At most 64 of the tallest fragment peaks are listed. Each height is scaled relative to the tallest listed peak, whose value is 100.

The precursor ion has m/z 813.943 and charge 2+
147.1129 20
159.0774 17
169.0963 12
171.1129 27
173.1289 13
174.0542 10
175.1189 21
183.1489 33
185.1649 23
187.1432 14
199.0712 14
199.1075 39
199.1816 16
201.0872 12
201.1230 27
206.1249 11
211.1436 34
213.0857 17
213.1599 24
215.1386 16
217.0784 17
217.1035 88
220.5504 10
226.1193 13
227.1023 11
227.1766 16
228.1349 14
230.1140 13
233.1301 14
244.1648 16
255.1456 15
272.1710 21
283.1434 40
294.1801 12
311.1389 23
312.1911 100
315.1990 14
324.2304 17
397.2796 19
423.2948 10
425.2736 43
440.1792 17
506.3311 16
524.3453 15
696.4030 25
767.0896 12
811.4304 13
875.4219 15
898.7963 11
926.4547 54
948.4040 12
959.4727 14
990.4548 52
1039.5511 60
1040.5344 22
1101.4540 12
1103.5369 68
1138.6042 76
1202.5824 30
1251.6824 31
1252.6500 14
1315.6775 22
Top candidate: TPLLVLDDVELM[Oxidation]PR (0.99)
PTMs: oxidation on M12 | Formula: C72H123N17O23S | Backbone bonds with an ion: 8 of 13 | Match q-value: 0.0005 | Source protein: Torsin-4A (TOR4A, Q9NXH8) | Protein positions: 260-273 | Protein's organism: Homo sapiens | Residues the ladder does not order: T1-P2, D8-M12
Labelled peaks: 175.1189 = y1, 272.1710 = y2, 875.4219 = y7, 990.4548 = y8, 1103.5369 = y9, 1315.6775 = y11, 199.1075 = b2, 312.1911 = b3, 425.2736 = b4, 524.3453 = b5, 255.1456 = y2-NH3, 696.4030 = y6-CH4SO, 811.4304 = y7-CH4SO, 926.4547 = y8-CH4SO, 1138.6042 = y10-CH4SO, 294.1801 = b3-H2O, 506.3311 = b5-H2O, 171.1129 = a2, 397.2796 = a4, 423.2948 = int(PLLV)

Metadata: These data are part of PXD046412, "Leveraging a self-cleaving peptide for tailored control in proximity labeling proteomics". Origin (species): Homo sapiens. Conditions of this sample: material: cells; extract: streptavidin pull-down of biotinylated proteins. Digestion enzyme: trypsin. MS instrument: Q Exactive HF. Peaks come from MaxQuant's processed lists, in which most multiply charged fragments are given as 1+.